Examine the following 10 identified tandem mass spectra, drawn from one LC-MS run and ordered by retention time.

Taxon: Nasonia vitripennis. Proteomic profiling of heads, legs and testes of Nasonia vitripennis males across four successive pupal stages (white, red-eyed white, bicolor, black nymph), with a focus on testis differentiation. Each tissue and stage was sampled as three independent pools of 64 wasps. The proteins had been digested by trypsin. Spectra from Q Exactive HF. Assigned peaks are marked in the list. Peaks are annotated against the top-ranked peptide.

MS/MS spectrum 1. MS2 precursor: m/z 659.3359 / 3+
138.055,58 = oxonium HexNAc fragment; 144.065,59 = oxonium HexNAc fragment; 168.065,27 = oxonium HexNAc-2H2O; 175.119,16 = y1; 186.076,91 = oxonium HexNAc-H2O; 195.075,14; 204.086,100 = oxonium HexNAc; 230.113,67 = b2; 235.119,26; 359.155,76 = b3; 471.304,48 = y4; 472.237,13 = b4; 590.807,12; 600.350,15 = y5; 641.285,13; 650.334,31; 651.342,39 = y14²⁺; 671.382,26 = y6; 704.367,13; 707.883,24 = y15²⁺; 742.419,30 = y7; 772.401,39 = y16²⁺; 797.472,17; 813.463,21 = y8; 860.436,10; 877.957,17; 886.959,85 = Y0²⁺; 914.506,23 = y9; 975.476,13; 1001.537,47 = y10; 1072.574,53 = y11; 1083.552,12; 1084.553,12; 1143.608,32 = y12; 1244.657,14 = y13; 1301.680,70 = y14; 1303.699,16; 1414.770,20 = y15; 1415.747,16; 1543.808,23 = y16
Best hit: TQEIGTAASTAAAEPAKR with O-linked sugar of composition HexNAc1 (+203.079 Da); the site is not settled - 0.90
Precursor neutral mass: 1974.986 Da

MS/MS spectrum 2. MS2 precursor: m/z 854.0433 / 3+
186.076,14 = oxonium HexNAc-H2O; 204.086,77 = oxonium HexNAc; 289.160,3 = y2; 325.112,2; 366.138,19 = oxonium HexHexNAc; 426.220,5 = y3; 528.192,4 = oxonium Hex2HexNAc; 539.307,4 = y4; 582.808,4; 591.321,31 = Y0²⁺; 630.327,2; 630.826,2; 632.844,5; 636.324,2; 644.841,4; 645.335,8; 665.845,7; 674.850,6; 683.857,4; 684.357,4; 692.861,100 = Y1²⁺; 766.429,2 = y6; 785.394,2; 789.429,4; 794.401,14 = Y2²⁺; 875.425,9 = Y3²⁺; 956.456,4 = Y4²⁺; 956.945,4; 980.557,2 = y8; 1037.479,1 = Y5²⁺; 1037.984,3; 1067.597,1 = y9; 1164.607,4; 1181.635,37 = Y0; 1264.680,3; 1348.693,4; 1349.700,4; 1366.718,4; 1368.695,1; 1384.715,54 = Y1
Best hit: N[+1378.4757]STLNIIHNR - 0.90
PTMs: an N-glycan of composition HexNAc2Hex6 on N1
Precursor neutral mass: 2559.108 Da

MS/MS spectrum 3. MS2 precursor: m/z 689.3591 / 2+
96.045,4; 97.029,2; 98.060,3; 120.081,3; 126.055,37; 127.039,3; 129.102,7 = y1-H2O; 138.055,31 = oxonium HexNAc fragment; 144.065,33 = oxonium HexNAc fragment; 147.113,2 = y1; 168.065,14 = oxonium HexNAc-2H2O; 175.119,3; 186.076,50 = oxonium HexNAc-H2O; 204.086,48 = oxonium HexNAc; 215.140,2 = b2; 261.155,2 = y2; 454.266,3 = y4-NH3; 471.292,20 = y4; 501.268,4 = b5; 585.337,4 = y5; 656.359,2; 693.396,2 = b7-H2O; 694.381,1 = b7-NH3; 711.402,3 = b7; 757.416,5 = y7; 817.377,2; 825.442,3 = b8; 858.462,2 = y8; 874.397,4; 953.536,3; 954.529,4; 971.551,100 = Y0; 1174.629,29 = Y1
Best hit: LTTANPLNK + O-linked sugar of composition HexNAc2 (+406.159 Da) (site open) - 0.90
Precursor neutral mass: 1376.704 Da

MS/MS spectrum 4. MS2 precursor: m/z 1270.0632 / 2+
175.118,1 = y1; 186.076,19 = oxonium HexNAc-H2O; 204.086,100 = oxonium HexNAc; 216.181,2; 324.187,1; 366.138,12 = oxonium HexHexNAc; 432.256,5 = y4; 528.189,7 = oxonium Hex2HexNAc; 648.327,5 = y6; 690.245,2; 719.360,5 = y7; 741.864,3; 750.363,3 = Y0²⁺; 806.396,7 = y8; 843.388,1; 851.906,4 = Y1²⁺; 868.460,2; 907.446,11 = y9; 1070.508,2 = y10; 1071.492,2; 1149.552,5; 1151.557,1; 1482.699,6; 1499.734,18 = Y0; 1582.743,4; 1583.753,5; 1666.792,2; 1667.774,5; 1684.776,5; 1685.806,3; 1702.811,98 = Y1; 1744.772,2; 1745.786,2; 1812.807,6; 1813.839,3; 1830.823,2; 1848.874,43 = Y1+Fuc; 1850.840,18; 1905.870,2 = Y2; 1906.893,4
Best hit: LTTN[+1038.3751]YTSASETGVR with an M+1 precursor - 0.90
PTMs: an N-glycan of composition HexNAc2Hex3Fuc1 on N4
Precursor neutral mass: 2538.112 Da (M+1 peak)

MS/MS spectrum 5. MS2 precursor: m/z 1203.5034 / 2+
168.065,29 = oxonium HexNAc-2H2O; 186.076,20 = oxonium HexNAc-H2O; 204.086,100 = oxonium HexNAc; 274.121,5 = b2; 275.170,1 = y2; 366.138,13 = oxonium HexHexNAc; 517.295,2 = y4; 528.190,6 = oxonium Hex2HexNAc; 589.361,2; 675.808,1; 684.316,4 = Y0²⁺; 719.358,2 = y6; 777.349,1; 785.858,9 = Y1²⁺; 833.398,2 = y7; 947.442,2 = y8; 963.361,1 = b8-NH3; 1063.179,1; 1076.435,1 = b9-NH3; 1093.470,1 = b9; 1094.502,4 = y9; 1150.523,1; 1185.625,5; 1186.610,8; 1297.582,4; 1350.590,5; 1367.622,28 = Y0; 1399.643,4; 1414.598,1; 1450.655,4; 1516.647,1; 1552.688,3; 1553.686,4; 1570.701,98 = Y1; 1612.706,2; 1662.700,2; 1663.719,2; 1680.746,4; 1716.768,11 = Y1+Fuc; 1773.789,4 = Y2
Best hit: LC[+57.0215]FN[+1038.3751]NSDEIQK - 0.90
PTMs: carbamidomethylation on C2 and an N-glycan of composition HexNAc2Hex3Fuc1 on N4
Precursor neutral mass: 2404.992 Da

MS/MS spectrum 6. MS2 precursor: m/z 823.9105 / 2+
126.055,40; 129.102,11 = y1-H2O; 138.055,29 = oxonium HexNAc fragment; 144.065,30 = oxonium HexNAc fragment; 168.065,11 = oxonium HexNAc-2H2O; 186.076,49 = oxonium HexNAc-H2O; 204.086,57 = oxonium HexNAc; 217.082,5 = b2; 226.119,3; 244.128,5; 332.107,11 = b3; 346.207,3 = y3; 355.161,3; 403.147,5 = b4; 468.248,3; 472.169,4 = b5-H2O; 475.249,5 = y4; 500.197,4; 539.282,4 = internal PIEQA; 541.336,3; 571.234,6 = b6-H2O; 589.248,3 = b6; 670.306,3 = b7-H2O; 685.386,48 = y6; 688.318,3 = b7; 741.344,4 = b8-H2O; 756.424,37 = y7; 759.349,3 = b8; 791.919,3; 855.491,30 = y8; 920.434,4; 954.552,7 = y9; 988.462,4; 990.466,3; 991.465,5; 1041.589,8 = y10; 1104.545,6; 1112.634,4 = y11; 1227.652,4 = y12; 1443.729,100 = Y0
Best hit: SEDASVVAPIEQAK with O-linked sugar of composition HexNAc1 (+203.079 Da); the site is not settled - 0.90
Precursor neutral mass: 1645.806 Da

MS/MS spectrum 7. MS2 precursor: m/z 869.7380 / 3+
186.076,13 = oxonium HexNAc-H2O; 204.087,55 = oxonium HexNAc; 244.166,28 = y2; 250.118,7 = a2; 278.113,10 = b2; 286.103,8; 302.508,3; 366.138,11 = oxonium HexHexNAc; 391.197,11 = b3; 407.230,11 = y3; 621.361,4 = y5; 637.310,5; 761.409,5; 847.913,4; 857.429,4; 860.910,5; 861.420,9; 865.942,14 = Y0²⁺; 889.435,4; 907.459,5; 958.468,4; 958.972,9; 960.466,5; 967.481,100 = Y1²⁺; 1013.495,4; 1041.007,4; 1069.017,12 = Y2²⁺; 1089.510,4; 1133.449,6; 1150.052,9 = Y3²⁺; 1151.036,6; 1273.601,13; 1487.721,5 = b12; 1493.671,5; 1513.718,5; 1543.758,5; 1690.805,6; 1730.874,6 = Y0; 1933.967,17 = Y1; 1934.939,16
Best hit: NYIFSQKN[+876.3223]DTIYPK - 0.90
PTMs: an N-glycan of composition HexNAc2Hex2Fuc1 on N8
Precursor neutral mass: 2606.192 Da

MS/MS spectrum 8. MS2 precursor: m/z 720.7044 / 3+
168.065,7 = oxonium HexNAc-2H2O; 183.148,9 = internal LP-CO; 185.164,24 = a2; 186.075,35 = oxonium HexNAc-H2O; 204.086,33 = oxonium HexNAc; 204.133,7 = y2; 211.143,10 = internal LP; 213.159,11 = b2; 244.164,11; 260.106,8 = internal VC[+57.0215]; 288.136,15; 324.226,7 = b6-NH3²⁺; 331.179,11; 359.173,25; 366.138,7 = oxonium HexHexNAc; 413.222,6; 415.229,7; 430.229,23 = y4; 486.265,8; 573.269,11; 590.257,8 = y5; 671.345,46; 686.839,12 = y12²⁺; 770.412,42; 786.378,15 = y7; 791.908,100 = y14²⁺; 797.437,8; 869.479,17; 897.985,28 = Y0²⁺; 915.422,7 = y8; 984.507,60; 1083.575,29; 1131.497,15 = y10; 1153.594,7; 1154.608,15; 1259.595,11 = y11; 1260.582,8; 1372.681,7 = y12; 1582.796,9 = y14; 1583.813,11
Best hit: VLPILKT[+365.1322]DEPVC[+57.0215]PEGK - 0.90
PTMs: O-linked sugar of composition HexNAc1Hex1 on T7 and carbamidomethylation on C12
Precursor neutral mass: 2159.091 Da

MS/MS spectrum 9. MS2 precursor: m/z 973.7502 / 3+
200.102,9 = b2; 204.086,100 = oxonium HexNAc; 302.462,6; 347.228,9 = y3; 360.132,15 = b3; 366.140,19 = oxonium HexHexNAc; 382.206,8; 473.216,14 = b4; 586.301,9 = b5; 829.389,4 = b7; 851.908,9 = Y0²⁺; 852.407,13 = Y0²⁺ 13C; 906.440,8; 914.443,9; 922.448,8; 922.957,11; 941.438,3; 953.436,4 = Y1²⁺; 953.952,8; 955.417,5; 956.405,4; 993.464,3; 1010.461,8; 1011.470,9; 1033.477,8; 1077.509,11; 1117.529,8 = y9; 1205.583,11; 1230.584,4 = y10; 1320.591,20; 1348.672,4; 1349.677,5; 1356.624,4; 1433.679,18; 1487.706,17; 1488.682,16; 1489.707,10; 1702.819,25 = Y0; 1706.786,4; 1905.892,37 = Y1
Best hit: AQC[+57.0215]IIDQYSN[+1216.4229]YTVK - 0.90
PTMs: carbamidomethylation on C3 and an N-glycan of composition HexNAc2Hex5 on N10
Precursor neutral mass: 2918.229 Da

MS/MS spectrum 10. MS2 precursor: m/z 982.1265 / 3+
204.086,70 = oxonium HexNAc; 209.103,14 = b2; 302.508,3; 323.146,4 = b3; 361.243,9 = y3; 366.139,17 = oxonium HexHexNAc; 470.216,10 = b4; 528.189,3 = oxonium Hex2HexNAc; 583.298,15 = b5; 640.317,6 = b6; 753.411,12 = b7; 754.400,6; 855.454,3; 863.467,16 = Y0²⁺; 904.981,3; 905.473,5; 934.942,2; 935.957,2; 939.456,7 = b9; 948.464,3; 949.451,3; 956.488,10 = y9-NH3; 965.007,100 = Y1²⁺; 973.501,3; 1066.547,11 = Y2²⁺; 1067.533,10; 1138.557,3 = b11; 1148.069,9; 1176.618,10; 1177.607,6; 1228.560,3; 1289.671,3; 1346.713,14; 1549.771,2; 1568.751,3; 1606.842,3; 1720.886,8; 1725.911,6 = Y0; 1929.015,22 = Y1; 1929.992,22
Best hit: AHNFLGLGEAQN[+1216.4229]ITIK with an M+2 precursor - 0.90
PTMs: an N-glycan of composition HexNAc2Hex5 on N12
Precursor neutral mass: 2943.358 Da (M+2 peak)